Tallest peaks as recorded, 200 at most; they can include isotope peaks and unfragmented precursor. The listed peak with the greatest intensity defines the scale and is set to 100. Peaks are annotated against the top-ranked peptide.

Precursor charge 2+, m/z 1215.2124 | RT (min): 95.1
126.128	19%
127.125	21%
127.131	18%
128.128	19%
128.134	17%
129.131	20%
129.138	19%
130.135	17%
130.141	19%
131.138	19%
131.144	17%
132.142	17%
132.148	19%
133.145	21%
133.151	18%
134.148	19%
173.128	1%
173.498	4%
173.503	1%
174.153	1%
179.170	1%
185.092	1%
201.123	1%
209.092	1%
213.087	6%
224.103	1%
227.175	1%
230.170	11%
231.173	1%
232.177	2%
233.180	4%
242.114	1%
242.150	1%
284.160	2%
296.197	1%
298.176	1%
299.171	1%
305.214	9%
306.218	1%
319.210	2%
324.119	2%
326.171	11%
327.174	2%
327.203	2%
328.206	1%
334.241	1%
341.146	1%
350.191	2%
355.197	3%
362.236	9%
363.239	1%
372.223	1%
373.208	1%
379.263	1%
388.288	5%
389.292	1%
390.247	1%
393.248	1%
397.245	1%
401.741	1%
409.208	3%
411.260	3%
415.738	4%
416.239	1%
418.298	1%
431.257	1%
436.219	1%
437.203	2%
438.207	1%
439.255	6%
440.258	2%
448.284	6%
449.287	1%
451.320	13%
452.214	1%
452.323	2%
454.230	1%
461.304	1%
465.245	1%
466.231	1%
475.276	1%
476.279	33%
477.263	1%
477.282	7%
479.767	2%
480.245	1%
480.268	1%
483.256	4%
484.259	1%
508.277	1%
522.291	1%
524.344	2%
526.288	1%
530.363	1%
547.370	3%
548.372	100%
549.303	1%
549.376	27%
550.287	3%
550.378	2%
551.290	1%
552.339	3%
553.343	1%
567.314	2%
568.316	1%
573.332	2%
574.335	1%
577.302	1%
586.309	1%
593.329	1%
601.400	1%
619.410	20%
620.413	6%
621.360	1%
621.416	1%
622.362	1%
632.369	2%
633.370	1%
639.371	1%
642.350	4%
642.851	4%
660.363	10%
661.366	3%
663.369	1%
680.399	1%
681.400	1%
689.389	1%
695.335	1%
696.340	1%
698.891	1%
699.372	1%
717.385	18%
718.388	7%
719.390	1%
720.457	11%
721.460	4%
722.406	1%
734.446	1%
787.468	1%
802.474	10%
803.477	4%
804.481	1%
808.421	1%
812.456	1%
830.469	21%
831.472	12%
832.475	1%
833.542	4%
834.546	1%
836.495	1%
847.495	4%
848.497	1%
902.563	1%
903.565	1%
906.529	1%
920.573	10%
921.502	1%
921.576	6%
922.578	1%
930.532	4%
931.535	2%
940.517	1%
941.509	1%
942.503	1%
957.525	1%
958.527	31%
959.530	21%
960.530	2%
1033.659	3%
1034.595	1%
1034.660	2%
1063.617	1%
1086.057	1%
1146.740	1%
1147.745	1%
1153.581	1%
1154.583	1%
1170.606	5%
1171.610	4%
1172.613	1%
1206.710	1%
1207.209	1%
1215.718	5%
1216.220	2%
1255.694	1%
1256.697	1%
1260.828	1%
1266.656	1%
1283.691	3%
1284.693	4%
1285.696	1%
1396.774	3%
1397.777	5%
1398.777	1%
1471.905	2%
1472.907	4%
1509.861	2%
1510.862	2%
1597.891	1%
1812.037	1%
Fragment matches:
m/z 451.320: y(1) +K(+304.21)
m/z 548.372: y(2) +P
m/z 619.410: y(3) +A
m/z 720.457: y(4) +T
m/z 833.542: y(5) +L
m/z 920.573: y(6) +S
m/z 1033.659: y(7) +I
m/z 1146.740: y(8) +L
m/z 1471.905: y(11) +PDL
m/z 1034.595: y(17)++
m/z 362.236: b(1) +(+304.21)-G
m/z 476.279: b(2) +N
m/z 573.332: b(3) +P
m/z 660.363: b(4) +S
m/z 717.385: b(5) +G
m/z 830.469: b(6) +I
m/z 958.527: b(7) +Q
m/z 1170.606: b(9) +PD
m/z 1283.691: b(10) +L
m/z 1396.774: b(11) +L
m/z 1509.861: b(12) +I
m/z 530.363: y(2)-H2O
m/z 601.400: y(3)-H2O
m/z 902.563: y(6)-H2O
m/z 642.350: b(4)-H2O
m/z 699.372: b(5)-H2O
m/z 812.456: b(6)-H2O
m/z 940.517: b(7)-H2O
m/z 941.509: b(7)-NH3
m/z 1153.581: b(9)-NH3
m/z 1266.656: b(10)-NH3
m/z 334.241: a(1)
m/z 448.284: a(2)
m/z 632.369: a(4)
m/z 689.389: a(5)
m/z 802.474: a(6)
m/z 930.532: a(7)
m/z 1255.694: a(10)
m/z 1206.710: parent-NH3++
m/z 173.128: internal-IS-CO
m/z 185.092: internal-PS
m/z 201.123: internal-IS
m/z 213.087: internal-PD
m/z 224.103: internal-PSG-H2O
m/z 227.175: internal-LL
m/z 242.114: internal-PSG
m/z 242.150: internal-IQ
m/z 299.171: internal-GIQ
m/z 326.171: internal-PDL
m/z 341.146: internal-QPD
m/z 355.197: internal-PSGI
m/z 373.208: internal-SLTA
m/z 439.255: internal-PDLL
m/z 454.230: internal-IQPD
m/z 483.256: internal-PSGIQ
m/z 552.339: internal-PDLLI
m/z 639.371: internal-PDLLIS
m/z 305.214: cleaved tag
m/z 126.128: reporter
m/z 127.125: reporter
m/z 127.131: reporter
m/z 128.128: reporter
m/z 128.134: reporter
m/z 129.131: reporter
m/z 129.138: reporter
m/z 130.135: reporter
m/z 130.141: reporter
m/z 131.138: reporter
m/z 131.144: reporter
m/z 132.142: reporter
m/z 132.148: reporter
m/z 133.145: reporter
m/z 133.151: reporter
m/z 134.148: reporter
m/z 306.218: cleaved tag iso1
m/z 327.174: internal-PDL iso1
m/z 363.239: b(1) iso1
m/z 440.258: internal-PDLL iso1
m/z 449.287: a(2) iso1
m/z 452.323: y(1) iso1
m/z 477.282: b(2) iso1
m/z 484.259: internal-PSGIQ iso1
m/z 549.376: y(2) iso1
m/z 550.378: y(2) iso2
m/z 553.343: internal-PDLLI iso1
m/z 574.335: b(3) iso1
m/z 620.413: y(3) iso1
m/z 621.416: y(3) iso2
m/z 633.370: a(4) iso1
m/z 661.366: b(4) iso1
m/z 718.388: b(5) iso1
m/z 719.390: b(5) iso2
m/z 721.460: y(4) iso1
m/z 803.477: a(6) iso1
m/z 804.481: a(6) iso2
m/z 831.472: b(6) iso1
m/z 832.475: b(6) iso2
m/z 834.546: y(5) iso1
m/z 903.565: y(6)-H2O iso1
m/z 921.576: y(6) iso1
m/z 922.578: y(6) iso2
m/z 931.535: a(7) iso1
m/z 959.530: b(7) iso1
m/z 960.530: b(7) iso2
m/z 1034.660: y(7) iso1
m/z 1147.745: y(8) iso1
m/z 1154.583: b(9)-NH3 iso1
m/z 1171.610: b(9) iso1
m/z 1172.613: b(9) iso2
m/z 1207.209: parent-NH3++ iso1
m/z 1256.697: a(10) iso1
m/z 1284.693: b(10) iso1
m/z 1285.696: b(10) iso2
m/z 1397.777: b(11) iso1
m/z 1398.777: b(11) iso2
m/z 1510.862: b(12) iso1
Candidates, best first: {"(+304.21)-GNPSGIQPDLLISLTAPK(+304.21)": 0.99}
Modified residues: a TMTpro tag on the N-terminus and a TMTpro tag on K18 | Chemical formula: C97[13C]14H187N23[15N]4O32 | Monoisotopic mass: 2428.4187 Da | Error: -3.5 ppm | Cleavages seen: 16 of 17 | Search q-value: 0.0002 | Order not shown by the fragments: P8-D9

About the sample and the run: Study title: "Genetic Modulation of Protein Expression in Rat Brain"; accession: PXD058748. The sample is from Rattus norvegicus. Sample details: material: whole brain. Digestion was done with trypsin. Fragmentation: HCD; instrument: Orbitrap Fusion.